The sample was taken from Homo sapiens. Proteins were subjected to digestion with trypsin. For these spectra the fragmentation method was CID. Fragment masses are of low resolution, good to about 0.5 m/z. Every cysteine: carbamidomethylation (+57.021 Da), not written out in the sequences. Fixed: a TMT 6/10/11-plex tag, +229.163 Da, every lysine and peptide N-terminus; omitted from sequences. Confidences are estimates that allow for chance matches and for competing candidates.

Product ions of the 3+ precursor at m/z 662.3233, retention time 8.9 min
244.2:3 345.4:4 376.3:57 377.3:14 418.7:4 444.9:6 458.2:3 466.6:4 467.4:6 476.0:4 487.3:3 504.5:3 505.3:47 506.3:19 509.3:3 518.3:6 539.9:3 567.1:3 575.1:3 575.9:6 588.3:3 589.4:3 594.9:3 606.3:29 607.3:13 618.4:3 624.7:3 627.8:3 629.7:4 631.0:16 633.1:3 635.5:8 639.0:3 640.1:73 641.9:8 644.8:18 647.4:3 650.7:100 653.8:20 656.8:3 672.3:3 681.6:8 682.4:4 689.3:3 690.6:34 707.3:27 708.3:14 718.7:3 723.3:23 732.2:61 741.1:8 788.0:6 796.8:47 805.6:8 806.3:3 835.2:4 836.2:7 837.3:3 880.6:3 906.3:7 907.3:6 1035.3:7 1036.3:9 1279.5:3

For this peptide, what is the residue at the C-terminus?
Lysine, symbol K.

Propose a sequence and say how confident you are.
M[Oxidation]QNDTAENETTEK
Assignment confidence: 0.99
Runners-up: none

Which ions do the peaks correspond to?
y1 376.3, y1 isotope 377.3, y2 505.3, y2 isotope 506.3, b7^2 518.3, y8^2 575.9, y3-H2O 588.3, y3 606.3, y3 isotope 607.3, b9^2 640.1, y4-H2O 689.3, b10^2 690.6, y4 707.3, y4 isotope 708.3, b12^2 805.6, b5 835.2, b6 906.3, b7 1035.3

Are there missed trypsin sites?
None.

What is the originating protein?
Caldesmon (CALD1, Q05682), residues 137 to 149.

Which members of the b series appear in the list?
b5, b6, b7, b9, b10 and b12.